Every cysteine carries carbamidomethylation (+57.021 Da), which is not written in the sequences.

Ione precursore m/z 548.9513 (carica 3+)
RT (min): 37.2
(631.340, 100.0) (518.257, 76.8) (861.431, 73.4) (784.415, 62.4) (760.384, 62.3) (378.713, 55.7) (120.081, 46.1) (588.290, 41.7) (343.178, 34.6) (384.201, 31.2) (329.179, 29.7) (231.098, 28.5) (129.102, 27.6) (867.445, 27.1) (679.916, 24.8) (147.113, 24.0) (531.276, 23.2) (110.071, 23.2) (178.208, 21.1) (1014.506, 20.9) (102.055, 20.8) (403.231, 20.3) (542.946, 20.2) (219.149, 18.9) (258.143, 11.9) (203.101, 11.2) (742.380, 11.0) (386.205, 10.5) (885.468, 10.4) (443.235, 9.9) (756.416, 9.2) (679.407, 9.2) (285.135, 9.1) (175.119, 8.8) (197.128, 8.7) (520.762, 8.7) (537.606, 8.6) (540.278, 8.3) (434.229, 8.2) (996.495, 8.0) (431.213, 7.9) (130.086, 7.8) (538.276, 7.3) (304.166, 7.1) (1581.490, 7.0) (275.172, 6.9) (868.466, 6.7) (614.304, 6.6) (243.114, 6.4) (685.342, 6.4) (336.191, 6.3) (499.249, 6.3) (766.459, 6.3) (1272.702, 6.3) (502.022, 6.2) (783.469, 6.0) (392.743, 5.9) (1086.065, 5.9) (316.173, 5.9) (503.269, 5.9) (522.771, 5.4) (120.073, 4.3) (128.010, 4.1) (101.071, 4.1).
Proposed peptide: FVHFGPVTELDQQK
Assignment confidence: near certain
Other possibilities: none close
Modified residues: none | Mass error: +0.8 ppm | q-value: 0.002 | Residues the ladder does not order: F1-H3
Fragment annotation: 147.11 y1, 275.17 y2, 403.23 y3, 518.26 y4, 631.34 y5, 316.17 y5++, 760.38 y6, 861.43 y7, 431.21 y7++, 384.20 b3, 531.28 b4, 588.29 b5, 685.34 b6, 343.18 b6++, 784.42 b7, 885.47 b8, 443.24 b8++, 1014.51 b9, 129.10 y1-H2O, 130.09 y1-NH3, 258.14 y2-NH3, 386.21 y3-NH3, 742.38 y6-H2O, 520.76 y9-NH3++, 867.45 b8-H2O, 434.23 b8-H2O++, 996.50 b9-H2O, 219.15 a2, 756.42 a7, 542.95 prec-H2O+++, 197.13 int. PV, 203.10 int. TE-CO, 231.10 int. TE, 285.14 int. HF, 101.07 Q immonium, 102.06 E immonium, 110.07 H immonium, 120.08 F immonium

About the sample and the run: Sample details: run type: standard; material: synthetic tryptic peptide pool. Mass spectrometer Orbitrap Fusion ETD, fragmentation HCD. These are synthetic peptides, not a digest.